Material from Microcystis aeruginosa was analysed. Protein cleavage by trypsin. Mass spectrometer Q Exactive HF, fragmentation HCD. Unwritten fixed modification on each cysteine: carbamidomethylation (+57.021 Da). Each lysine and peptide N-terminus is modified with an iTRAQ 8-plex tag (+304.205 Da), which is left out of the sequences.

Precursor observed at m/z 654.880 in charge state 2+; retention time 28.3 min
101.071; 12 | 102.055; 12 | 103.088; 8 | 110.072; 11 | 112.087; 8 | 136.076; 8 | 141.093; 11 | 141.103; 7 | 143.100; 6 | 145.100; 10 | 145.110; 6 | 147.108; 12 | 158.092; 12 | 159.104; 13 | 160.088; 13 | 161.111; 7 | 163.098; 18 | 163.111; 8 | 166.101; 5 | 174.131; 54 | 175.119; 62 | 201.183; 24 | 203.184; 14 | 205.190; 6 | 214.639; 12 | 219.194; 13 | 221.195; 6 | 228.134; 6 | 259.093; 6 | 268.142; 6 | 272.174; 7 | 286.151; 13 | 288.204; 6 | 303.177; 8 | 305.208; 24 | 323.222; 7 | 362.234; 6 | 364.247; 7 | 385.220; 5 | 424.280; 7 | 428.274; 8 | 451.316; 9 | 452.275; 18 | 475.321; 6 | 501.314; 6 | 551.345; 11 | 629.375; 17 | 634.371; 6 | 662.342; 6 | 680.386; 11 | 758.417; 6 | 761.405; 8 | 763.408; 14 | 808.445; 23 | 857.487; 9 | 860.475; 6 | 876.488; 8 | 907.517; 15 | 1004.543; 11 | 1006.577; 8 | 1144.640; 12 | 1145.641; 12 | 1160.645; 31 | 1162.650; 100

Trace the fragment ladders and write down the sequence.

The precursor's neutral mass is 1307.745 Da, given m/z 654.880 and charge 2+.

y ladder, read from the C-terminal end, beginning with water plus a proton (19.018):
y1 175.119: +156.101 = R
y2 303.177: +128.058 = Q
y4 501.314: +198.137 = possibly V + V
y5 629.375: +128.061 = Q
y6 758.417: +129.042 = E
y7 857.487: +99.070 = V
Whole peptide (MH+) minus the last y ion: 451.27 = F with the terminal +304.21

b series, read from the N-terminus, beginning at a proton (1.007):
b1 452.275: +451.268 = F with the terminal +304.21
b2 551.345: +99.070 = V
b3 680.386: +129.041 = E
b4 808.445: +128.059 = Q
b5 907.517: +99.072 = V
b6 1006.577: +99.060 = V
MH+ less water exceeds the last b ion by 284.17, corresponding to a gap that may be Q + R (this step gives no order)

FVEQVVQR is the matched peptide, and its calculated mass is 1307.750 Da.

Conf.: 0.99
Peaks accounted for: 175.119 = y1, 303.177 = y2, 501.314 = y4, 629.375 = y5, 758.417 = y6, 857.487 = y7, 452.275 = b1, 551.345 = b2, 680.386 = b3, 808.445 = b4, 907.517 = b5, 1006.577 = b6, 158.092 = y1-NH3, 286.151 = y2-NH3, 385.220 = y3-NH3, 424.280 = a1, 101.071 = Imm-Q, 102.055 = Imm-E, 112.087 = Imm-R-NH3